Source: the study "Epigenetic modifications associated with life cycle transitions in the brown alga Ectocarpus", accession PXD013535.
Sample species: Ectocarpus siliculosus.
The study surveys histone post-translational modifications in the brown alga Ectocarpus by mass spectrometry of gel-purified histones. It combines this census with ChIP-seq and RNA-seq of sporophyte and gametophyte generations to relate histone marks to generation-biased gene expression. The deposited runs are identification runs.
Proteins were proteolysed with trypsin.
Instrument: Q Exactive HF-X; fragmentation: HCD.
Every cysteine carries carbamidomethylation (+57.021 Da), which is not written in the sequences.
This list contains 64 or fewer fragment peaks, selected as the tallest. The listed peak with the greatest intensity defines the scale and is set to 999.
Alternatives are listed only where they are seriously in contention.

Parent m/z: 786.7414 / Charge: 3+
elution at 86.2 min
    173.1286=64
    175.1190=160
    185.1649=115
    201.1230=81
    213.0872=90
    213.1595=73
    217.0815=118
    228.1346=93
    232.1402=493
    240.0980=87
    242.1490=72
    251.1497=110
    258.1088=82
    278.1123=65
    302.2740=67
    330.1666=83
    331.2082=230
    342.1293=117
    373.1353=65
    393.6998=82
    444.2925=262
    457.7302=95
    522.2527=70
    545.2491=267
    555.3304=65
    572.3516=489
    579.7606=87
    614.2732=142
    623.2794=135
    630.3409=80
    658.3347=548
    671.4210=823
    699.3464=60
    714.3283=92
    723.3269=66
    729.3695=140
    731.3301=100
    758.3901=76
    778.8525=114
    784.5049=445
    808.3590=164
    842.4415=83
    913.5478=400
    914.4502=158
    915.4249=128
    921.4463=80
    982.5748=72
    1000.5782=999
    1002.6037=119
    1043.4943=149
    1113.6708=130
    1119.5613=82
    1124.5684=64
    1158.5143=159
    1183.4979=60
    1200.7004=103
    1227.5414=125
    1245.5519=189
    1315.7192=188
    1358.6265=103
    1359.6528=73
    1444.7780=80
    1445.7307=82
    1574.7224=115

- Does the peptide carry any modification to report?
  Nope.

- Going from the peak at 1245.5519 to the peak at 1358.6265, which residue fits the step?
  The residue matching the gap of 113.0746 is leucine or isoleucine (L/I), residue mass 113.0841.

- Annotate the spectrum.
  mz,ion
175.12,y1
232.14,y2
331.21,y3
444.29,y4
572.35,y5
671.42,y6
784.50,y7
913.55,y8
1000.58,y9
1113.67,y10
1200.70,y11
1315.72,y12
1444.78,y13
545.25,b4
658.33,b5
393.70,b6²⁺
914.45,b7
457.73,b7²⁺
1043.49,b8
522.25,b8²⁺
1158.51,b9
579.76,b9²⁺
1245.55,b10
623.28,b10²⁺
1358.63,b11
1574.72,b13
555.33,y5-NH3
982.57,y9-H2O
1227.54,b10-H2O
614.27,b10-H2O²⁺
714.33,b12-H2O²⁺
778.85,b13-H2O²⁺
630.34,a5
173.13,int SL-CO
185.16,int IV-CO
201.12,int SL
213.16,int IV
217.08,int SE
228.13,int VQ
240.10,int QE-H2O
242.15,int LQ
258.11,int QE
330.17,int LSE
373.14,int QED

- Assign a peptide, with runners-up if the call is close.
  CRDILQQEDSLSEIVQLVGR (very high, 99%)
Likely also present: LHYGDLTDSTNLM(+15.99)HIIYEVQPDEIYNLGAMSHVK (5+, m/z 787.38): b2 251.15, b6 699.35, y7 729.37, b8 915.42, y10 1119.56